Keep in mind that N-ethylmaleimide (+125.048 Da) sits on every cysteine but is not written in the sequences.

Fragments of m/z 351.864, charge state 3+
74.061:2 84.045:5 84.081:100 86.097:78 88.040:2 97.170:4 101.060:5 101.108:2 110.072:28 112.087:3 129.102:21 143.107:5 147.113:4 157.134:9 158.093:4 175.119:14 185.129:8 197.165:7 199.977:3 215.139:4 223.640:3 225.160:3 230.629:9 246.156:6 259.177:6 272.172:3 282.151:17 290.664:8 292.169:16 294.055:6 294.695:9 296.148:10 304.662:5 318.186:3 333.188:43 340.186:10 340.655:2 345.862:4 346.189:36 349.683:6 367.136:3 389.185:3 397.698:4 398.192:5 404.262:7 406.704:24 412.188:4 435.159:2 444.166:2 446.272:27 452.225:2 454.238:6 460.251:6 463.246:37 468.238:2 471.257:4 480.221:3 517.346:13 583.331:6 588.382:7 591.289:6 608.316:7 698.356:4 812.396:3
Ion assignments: 175.119 (y1); 246.156 (y2); 333.188 (y3); 446.272 (y4); 223.640 (y4++); 583.331 (y5); 292.169 (y5++); 698.356 (y6); 349.683 (y6++); 812.396 (y7); 406.704 (y7++); 463.246 (y8++); 471.257 (b4); 608.316 (b5); 304.662 (b5++); 158.093 (y1-NH3); 397.698 (y7-H2O++); 398.192 (y7-NH3++); 225.160 (b2-NH3); 591.289 (b5-NH3); 296.148 (b5-NH3++); 101.108 (a1); 345.862 (prec-H2O+++); 346.189 (prec-NH3+++); 367.136 (int NDH); 480.221 (int INDH); 84.081 (imm. K-NH3); 86.097 (imm. L/I); 88.040 (imm. D); 110.072 (imm. H); 112.087 (imm. R-NH3)
Putative IDs:
  KINDHLSAR	0.99
Formula: C44H76N16O14 | Explained intensity: 71% | Organism: Drosophila melanogaster

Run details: Organism of origin: Drosophila melanogaster. Cleavage enzyme: trypsin. MS/MS on Q Exactive Plus, fragmentation by HCD.